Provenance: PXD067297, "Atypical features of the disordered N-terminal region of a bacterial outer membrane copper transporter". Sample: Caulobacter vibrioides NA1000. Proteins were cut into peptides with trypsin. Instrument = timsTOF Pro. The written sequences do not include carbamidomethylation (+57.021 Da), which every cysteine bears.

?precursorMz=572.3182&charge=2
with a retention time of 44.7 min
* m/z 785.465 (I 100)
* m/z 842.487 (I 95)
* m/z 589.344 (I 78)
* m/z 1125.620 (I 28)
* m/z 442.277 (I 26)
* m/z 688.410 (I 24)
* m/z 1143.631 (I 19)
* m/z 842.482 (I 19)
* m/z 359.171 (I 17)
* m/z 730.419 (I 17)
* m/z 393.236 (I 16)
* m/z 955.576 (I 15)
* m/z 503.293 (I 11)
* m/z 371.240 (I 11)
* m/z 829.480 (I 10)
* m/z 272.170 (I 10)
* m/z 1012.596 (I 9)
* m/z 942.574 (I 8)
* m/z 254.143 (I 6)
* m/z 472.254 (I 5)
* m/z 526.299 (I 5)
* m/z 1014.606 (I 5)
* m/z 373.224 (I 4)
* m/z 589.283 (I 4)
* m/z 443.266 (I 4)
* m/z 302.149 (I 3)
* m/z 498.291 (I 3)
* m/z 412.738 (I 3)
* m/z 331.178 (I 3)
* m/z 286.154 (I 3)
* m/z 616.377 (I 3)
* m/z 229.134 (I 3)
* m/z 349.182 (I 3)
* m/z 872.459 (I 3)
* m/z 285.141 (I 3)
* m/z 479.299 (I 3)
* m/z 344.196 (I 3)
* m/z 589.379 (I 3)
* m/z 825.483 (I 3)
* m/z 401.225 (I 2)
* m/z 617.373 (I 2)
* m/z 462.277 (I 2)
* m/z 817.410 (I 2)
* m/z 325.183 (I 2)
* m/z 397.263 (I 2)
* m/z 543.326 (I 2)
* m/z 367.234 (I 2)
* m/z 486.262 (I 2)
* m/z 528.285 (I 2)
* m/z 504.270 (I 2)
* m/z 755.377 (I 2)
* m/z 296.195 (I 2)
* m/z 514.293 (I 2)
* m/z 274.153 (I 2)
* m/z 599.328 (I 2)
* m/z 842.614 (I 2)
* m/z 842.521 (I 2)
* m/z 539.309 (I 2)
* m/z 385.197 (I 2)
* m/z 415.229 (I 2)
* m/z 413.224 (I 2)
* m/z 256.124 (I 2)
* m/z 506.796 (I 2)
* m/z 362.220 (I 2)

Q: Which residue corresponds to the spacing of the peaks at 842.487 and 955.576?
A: The residue matching the gap of 113.089 is leucine or isoleucine (L/I), residue mass 113.084.

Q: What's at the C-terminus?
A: That is arginine (R).

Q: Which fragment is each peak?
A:
- 272.170: y2 +PR
- 371.240: y3 +V
- 442.277: y4 +A
- 589.344: y5 +F
- 688.410: y6 +V
- 785.465: y7 +P
- 393.236: y7++
- 842.487: y8 +G
- 955.576: y9 +I
- 1012.596: y10 +G
- 506.796: y10++
- 302.149: b3 +MGI
- 359.171: b4 +G
- 872.459: b9
- 498.291: y10-NH3++
- 755.377: b8-H2O
- 274.153: a3
- 331.178: a4
- 1143.631: parent
- 344.196: int PVF
- 367.234: int IGPV

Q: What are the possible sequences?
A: MGIGPVFAVPR (secure)

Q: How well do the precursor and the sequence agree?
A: Theory gives m/z 572.3208; the error is then -4.5 ppm.